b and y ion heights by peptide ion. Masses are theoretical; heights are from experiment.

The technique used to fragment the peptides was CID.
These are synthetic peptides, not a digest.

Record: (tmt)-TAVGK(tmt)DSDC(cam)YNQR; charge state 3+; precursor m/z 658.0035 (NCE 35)
303.178 2 y2
331.218 4 b1
402.255 5 b2
458.305 6 b5²⁺
501.323 6 b3
515.818 57 b6²⁺
529.204 2 y8²⁺
558.345 2 b4
559.335 3 b7²⁺
580.284 2 y4
616.848 100 b8²⁺
696.863 9 b9²⁺
707.833 1 y9²⁺
736.344 6 y10²⁺
740.314 42 y5
778.395 9 b10²⁺
785.878 8 y11²⁺
821.396 9 y12²⁺
835.416 9 b11²⁺
855.341 2 y6
899.446 21 b12²⁺
942.373 22 y7
1057.400 2 y8

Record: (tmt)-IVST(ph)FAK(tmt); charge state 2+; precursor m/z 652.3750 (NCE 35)
343.254 8 b1
376.276 9 y1
442.323 8 b2
447.313 9 y2
529.355 3 b3
594.381 100 y3
862.427 2 y5
928.474 3 b6
961.496 4 y6

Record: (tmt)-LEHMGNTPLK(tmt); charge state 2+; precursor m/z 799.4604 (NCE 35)
343.254 16 b1
376.276 37 y1
456.234 2 b6²⁺
472.297 56 b2
489.360 8 y2
555.284 4 b8²⁺
563.816 4 y8²⁺
586.413 100 y3
609.356 54 b3
611.826 2 b9²⁺
628.337 4 y9²⁺
687.460 30 y4
740.396 44 b4
801.503 1 y5
858.525 80 y6
911.461 28 b6
989.565 48 y7
1012.508 32 b7
1109.561 5 b8
1126.624 51 y8
1222.645 21 b9
1255.667 17 y9

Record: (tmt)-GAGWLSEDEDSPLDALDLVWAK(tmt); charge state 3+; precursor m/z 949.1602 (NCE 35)
376.276 40 y1
447.313 32 y2
601.330 4 b4
633.392 100 y3
714.414 14 b5
732.461 18 y4
735.432 6 y11²⁺
801.446 6 b6
836.461 6 y13²⁺
845.545 6 y5
900.983 6 y14²⁺
930.488 24 b7
960.572 8 y6
1045.515 4 b8
1073.656 4 y7
1144.693 2 y8
1174.558 6 b9
1244.626 2 y20²⁺
1259.720 4 y9
1289.585 4 b10
1376.617 12 b11
1586.754 4 b13
1885.902 2 b16

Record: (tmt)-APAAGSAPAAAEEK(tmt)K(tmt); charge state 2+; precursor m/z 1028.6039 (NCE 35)
301.207 5 b1
376.276 7 y1
469.297 4 b3
540.334 8 b4
597.356 7 b5
651.395 7 y8²⁺
684.388 13 b6
686.914 4 y9²⁺
733.534 12 y2
755.425 24 b7
758.940 8 y11²⁺
794.459 5 y12²⁺
840.970 3 b14²⁺
852.478 4 b8
862.576 16 y3
878.504 100 y14²⁺
923.515 20 b9
991.619 22 y4
994.552 16 b10
1062.656 10 y5
1065.589 3 b11
1133.693 5 y6
1194.632 6 b12
1204.730 6 y7
1301.783 61 y8
1323.674 5 b13
1372.820 9 y9
1459.852 4 y10
1516.874 17 y11
1587.911 3 y12
1658.948 3 y13
1680.932 1 b14
1756.000 17 y14

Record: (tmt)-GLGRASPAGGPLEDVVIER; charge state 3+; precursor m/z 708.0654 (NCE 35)
287.192 1 b1
307.203 2 b4²⁺
386.237 2 b6²⁺
400.276 3 b2
417.246 3 y3
434.764 3 b7²⁺
457.297 2 b3
470.282 2 b8²⁺
498.793 2 b9²⁺
516.314 4 y4
527.304 9 b10²⁺
535.298 2 y9²⁺
575.830 5 b11²⁺
613.398 1 b4
615.382 32 y5
632.372 5 b12²⁺
676.364 7 y13²⁺
684.435 2 b5
696.893 8 b13²⁺
730.409 9 y6
754.407 100 b14²⁺
755.399 14 y15²⁺
771.467 2 b6
803.941 29 b15²⁺
853.475 26 b16²⁺
859.452 8 y7
861.960 1 y17²⁺
910.017 5 b17²⁺
918.502 2 y18²⁺
939.557 2 b8
972.536 3 y8
974.539 20 b18²⁺
996.579 2 b9
1053.600 3 b10
1069.589 5 y9
1126.610 3 y10
1183.632 4 y11
1254.669 2 y12
1351.722 3 y13

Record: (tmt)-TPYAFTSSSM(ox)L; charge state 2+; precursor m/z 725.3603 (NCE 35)
279.137 20 y2
331.218 30 b1
366.169 17 y3
428.271 3 b2
453.201 18 y4
540.233 38 y5
591.334 38 b3
641.281 100 y6
662.371 39 b4
788.349 26 y7
809.440 95 b5
859.387 29 y8
910.487 79 b6
997.519 50 b7
1084.551 47 b8
1119.503 35 y10
1171.583 42 b9
1318.619 2 b10

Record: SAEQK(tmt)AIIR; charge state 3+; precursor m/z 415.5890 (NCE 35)
175.119 19 y1
201.147 1 y3²⁺
288.203 11 y2
387.221 100 b5²⁺
401.287 12 y3
472.324 47 y4
479.324 43 y6²⁺
535.824 23 b8²⁺
543.845 43 y7²⁺
773.435 1 b5

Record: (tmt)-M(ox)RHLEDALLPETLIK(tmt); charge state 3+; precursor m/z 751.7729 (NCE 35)
376.276 32 y1
377.206 4 b1
456.750 8 b5²⁺
465.297 28 y6²⁺
489.360 32 y2
514.263 32 b6²⁺
521.839 24 y7²⁺
549.782 8 b7²⁺
602.444 20 y3
606.324 48 b8²⁺
662.866 100 b9²⁺
670.366 4 b3
703.492 16 y4
711.392 4 b10²⁺
775.914 16 b11²⁺
826.437 8 b12²⁺
832.534 4 y5
882.979 16 b13²⁺
929.587 92 y6
939.521 12 b14²⁺
1042.671 8 y7
1211.640 4 b8
1226.792 12 y9
1324.724 12 b9

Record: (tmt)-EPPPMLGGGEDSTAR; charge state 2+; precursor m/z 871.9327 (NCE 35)
359.213 40 b1
434.236 20 y4
456.266 6 b2
549.263 7 y5
553.318 1 b3
595.777 16 y12²⁺
644.304 60 y13²⁺
650.371 1 b4
678.305 2 y6
692.830 79 y14²⁺
735.327 2 y7
781.412 4 b5
792.348 11 y8
849.370 35 y9
894.496 5 b6
951.517 17 b7
962.454 10 y10
1008.539 1 b8
1065.560 1 b9
1093.494 3 y11
1190.547 19 y12
1194.603 3 b10
1287.600 9 y13
1309.630 15 b11
1384.653 100 y14
1568.746 3 b14